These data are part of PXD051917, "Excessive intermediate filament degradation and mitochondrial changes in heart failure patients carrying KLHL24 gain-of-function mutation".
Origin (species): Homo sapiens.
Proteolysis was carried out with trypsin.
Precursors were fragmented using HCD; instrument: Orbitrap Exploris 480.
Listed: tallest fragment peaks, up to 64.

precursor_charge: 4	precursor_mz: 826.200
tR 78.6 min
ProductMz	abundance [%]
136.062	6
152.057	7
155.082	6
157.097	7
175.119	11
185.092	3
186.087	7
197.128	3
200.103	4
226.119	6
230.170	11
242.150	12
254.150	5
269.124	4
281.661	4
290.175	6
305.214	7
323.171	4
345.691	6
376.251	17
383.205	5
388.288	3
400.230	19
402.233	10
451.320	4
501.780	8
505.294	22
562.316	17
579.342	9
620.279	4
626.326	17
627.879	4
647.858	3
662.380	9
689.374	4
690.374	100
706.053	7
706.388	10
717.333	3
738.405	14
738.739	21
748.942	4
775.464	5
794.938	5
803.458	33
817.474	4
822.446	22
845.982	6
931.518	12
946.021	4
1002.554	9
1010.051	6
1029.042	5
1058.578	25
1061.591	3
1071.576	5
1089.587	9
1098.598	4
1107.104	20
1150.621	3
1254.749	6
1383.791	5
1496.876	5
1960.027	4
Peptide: [TMTpro]-AEGQLQASPPGAAEGHLEK[TMTpro]PVPEPQR
Probability correct: 0.99
Modified residues: a TMTpro tag on the N-terminus and a TMTpro tag on K19
Elemental formula: C132[13C]14H235N37[15N]4O45
Bond coverage: 20 of 25
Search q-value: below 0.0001
From protein: Isoform 2 of NADH dehydrogenase [ubiquinone] flavoprotein 3, mitochondrial (NDUFV3, P56181-2)
Organism: Homo sapiens
Residues the ladder does not order: G11-A12, A13-E14, P20-V21, P22-E23, P24-Q25
Ions assigned: 155.082 is int. PG, 157.097 is int. SP-CO, 175.119 is y1+, 185.092 is int. SP, 186.087 is int. GQ, 197.128 is int. PV, 200.103 is int. QA, 226.119 is int. PQ, 242.150 is int. QL, 305.214 is tag ion, 323.171 is int. PPGA, 376.251 is b1+, 383.205 is y3-NH3+, 400.230 is y3+, 505.294 is b2+, 562.316 is b3+, 626.326 is y5+, 627.879 is y8++, 662.380 is a4+, 690.374 is b4+, 706.053 is y17+++, 706.388 is y17+++ 13C, 738.405 is y18+++, 738.739 is y18+++ 13C, 748.942 is y10++, 775.464 is a5+, 803.458 is b5+, 817.474 is y11++, 822.446 is y7+, 845.982 is y12++, 931.518 is b6+, 946.021 is y14++, 1002.554 is b7+, 1010.051 is y16++, 1058.578 is y17++, 1061.591 is a8+, 1071.576 is b8-H2O+, 1089.587 is b8+, 1098.598 is y18-NH3++, 1107.104 is y18++, 1150.621 is y19++, 1254.749 is y8+, 1383.791 is y9+, 1496.876 is y10+